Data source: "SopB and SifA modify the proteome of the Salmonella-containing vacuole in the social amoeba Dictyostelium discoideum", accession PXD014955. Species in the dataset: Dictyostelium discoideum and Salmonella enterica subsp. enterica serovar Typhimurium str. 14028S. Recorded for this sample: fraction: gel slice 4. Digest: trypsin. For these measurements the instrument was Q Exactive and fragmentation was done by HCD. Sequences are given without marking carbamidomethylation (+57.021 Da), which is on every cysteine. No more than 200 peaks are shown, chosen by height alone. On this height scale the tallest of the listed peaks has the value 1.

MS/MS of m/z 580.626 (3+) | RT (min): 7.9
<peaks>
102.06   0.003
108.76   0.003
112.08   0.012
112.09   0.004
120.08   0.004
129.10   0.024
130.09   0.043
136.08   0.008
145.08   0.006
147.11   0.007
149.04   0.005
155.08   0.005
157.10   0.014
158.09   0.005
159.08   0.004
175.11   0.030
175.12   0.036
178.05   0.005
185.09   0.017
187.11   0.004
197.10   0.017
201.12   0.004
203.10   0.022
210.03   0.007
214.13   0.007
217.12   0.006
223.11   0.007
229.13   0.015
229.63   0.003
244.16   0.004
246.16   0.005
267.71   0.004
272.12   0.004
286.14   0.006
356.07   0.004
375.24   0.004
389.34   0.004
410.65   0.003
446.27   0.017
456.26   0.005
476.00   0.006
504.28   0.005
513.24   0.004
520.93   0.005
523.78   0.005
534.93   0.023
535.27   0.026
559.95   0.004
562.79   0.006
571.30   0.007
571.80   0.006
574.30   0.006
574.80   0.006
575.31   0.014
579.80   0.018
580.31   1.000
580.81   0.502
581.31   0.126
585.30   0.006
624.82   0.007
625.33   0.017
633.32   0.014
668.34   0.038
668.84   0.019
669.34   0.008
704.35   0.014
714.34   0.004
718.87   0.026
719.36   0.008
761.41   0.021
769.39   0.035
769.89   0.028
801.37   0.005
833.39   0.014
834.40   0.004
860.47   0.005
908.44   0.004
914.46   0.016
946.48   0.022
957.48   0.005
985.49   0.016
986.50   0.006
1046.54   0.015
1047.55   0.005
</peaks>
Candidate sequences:
1) TTTTSTTGQ[+0.9840]VKEETVR (high)
Chemical formula: C70H122N20O31; Matched intensity: 15%; Bonds covered: 12 of 15; Organism: Dictyostelium discoideum
Fragment annotation:
mz,ion
175.12,y1
375.24,y3
504.28,y4
633.32,y5
761.41,y6
860.47,y7
1046.54,y9
523.78,y9²⁺
574.30,y10²⁺
624.82,y11²⁺
668.34,y12²⁺
718.87,y13²⁺
769.39,y14²⁺
203.10,b2
158.09,y1-NH3
185.09,b2-H2O
286.14,b3-H2O
175.11,a2
102.06,E immonium
112.09,R-NH3 immonium
574.80,y10²⁺ iso1
668.84,y12²⁺ iso1
669.34,y12²⁺ iso2
769.89,y14²⁺ iso1
1047.55,y9 iso1